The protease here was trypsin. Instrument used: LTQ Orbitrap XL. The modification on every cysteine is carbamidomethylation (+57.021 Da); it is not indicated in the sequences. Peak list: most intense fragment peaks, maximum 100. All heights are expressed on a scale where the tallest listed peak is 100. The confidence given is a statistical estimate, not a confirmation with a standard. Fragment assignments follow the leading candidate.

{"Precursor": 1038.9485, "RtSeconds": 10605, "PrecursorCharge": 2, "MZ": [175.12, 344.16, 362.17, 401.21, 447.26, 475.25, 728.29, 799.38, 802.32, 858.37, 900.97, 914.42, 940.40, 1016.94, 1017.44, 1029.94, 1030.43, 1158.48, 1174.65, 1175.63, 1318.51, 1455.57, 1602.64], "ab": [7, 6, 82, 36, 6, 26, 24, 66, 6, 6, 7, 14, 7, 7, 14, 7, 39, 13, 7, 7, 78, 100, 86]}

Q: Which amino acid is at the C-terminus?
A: Arginine, symbol R.

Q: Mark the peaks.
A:
  1455.57 y10+
  1602.64 y11+
  362.17 b3+
  1318.51 y9+
  799.38 y5+
  1030.43 prec-NH3++
  475.25 b4+
  728.29 y10++
  914.42 y6+
  1158.48 y8+
  175.12 y1+
  1029.94 prec-H2O++
  858.37 y12++
  344.16 b3-H2O+

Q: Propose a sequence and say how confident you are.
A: TPYIFHCEDDWQFYR
Chance of being right: 99%
Other possibilities: none